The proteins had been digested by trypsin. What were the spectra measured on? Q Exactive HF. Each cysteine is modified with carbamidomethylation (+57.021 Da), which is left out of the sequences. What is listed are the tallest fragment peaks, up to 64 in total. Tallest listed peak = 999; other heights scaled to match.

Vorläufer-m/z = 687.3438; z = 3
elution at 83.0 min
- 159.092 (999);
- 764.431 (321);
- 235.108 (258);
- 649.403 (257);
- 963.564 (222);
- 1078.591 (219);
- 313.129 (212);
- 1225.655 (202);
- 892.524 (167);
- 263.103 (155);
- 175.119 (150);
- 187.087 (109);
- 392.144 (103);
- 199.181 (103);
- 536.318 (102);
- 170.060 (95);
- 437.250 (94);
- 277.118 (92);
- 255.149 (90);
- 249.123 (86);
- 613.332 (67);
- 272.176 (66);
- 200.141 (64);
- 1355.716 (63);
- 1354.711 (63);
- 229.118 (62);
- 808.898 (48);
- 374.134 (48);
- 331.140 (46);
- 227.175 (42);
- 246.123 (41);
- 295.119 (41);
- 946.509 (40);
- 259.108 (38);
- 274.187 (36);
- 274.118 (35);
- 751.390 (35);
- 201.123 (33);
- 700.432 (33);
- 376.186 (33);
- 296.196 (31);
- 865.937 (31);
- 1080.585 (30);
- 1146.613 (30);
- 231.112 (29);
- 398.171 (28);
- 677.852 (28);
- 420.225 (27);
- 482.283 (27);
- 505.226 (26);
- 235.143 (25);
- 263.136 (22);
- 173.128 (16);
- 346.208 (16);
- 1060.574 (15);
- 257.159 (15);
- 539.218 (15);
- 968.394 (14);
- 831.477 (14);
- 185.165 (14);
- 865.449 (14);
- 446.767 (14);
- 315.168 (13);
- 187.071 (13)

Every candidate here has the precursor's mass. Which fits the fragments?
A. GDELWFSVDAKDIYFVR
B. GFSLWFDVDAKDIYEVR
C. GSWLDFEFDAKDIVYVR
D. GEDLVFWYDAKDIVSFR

Answer: C
Match counts for b and y ions: 4 for A, 2 for B, 19 for C and 2 for D.

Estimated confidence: firm, 99%
Ion assignments: 159.092 is immonium W, 175.119 is y1, 187.071 is internal DA, 200.141 is internal AK, 201.123 is internal LD-CO, 229.118 is internal LD, 235.108 is internal DF-CO, 246.123 is internal SW-CO, 249.123 is internal FE-CO, 257.159 is y2-NH3, 259.108 is internal FE-H2O, 263.103 is internal DF, 274.118 is internal SW, 274.187 is y2, 277.118 is internal FE, 313.129 is b3-H2O, 315.168 is internal DAK, 331.140 is b3, 374.134 is internal DFE-H2O, 376.186 is internal LDF, 392.144 is internal DFE, 420.225 is y3-NH3, 437.250 is y3, 446.767 is y7^2, 482.283 is y8^2, 505.226 is internal LDFE, 536.318 is y4, 539.218 is internal DFEF, 613.332 is y10^2, 649.403 is y5, 677.852 is y11^2, 751.390 is y12^2, 764.431 is y6, 808.898 is y13^2, 865.449 is y14^2, 892.524 is y7, 963.564 is y8, 1060.574 is y9-H2O, 1078.591 is y9, 1225.655 is y10, 1354.711 is y11, 1355.716 is y11 iso1